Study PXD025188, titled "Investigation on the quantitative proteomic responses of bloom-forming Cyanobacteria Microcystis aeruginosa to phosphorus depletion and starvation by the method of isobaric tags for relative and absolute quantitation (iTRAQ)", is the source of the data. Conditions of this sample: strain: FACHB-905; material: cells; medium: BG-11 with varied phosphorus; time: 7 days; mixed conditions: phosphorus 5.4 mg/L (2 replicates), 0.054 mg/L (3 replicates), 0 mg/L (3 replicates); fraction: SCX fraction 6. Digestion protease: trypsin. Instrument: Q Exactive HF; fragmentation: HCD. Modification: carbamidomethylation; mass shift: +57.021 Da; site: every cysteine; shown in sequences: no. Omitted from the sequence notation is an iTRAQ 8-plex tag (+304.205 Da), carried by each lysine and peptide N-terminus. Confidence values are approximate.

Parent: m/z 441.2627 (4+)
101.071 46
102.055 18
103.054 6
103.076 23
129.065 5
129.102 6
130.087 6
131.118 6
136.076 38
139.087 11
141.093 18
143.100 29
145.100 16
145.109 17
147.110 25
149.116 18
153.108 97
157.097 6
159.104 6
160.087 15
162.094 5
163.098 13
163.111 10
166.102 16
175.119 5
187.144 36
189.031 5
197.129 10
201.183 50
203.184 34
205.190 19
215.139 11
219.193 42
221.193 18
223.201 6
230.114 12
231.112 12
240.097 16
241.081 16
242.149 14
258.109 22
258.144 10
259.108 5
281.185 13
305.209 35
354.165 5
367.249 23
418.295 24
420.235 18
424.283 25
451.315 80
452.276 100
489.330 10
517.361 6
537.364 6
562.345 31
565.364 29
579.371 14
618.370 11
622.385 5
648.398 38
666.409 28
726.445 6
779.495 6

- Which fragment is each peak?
  451.315 y1 +K
579.371 y2 +Q
726.445 y3 +F
452.276 b1 +F
565.364 b2 +L
666.409 b3 +T
779.495 b4 +I
562.345 y2-NH3
648.398 b3-H2O
424.283 a1
537.364 a2
101.071 Imm-Q
102.055 Imm-E
305.209 whole tag

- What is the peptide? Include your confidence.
  FLTIQEFQK, probability 99%